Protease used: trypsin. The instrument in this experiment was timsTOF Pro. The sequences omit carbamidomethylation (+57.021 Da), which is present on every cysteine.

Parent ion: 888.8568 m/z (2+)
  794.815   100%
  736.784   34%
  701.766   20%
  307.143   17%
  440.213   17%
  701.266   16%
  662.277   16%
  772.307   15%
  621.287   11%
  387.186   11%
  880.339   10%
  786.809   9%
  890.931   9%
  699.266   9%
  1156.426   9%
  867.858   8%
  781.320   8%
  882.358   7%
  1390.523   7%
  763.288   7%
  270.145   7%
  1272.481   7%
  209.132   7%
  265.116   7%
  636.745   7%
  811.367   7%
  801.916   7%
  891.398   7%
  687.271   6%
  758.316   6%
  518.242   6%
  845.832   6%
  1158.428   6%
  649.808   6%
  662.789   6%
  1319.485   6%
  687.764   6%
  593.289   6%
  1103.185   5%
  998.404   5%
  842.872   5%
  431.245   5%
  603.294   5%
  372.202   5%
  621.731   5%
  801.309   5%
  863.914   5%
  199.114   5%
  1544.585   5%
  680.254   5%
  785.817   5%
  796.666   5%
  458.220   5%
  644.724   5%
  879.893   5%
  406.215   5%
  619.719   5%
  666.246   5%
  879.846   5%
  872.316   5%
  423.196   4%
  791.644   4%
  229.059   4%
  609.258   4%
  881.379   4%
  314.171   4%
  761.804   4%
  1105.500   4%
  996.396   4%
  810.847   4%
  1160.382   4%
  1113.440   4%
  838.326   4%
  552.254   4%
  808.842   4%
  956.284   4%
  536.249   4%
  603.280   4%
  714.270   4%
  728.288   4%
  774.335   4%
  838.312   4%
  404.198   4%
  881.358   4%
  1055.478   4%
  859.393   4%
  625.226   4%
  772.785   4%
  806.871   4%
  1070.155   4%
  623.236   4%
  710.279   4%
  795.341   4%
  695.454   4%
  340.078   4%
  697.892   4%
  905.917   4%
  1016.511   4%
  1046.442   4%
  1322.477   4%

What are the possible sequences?
TSPTAYCDCWEVCK, probability 0.99

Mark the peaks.
| m/z | ion |
|---|---|
| 307.14 | y2 |
| 406.22 | y3 |
| 881.36 | y6 |
| 996.40 | y7 |
| 1156.43 | y8 |
| 1319.49 | y9 |
| 1390.52 | y10 |
| 794.82 | y12++ |
| 838.33 | y13++ |
| 387.19 | b4 |
| 458.22 | b5 |
| 621.29 | b6 |
| 781.32 | b7 |
| 785.82 | y12-H2O++ |
| 440.21 | b5-H2O |
| 603.28 | b6-H2O |
| 593.29 | a6 |
| 879.85 | precursor-H2O++ |
| 880.34 | precursor-NH3++ |
| 270.15 | internal PTA |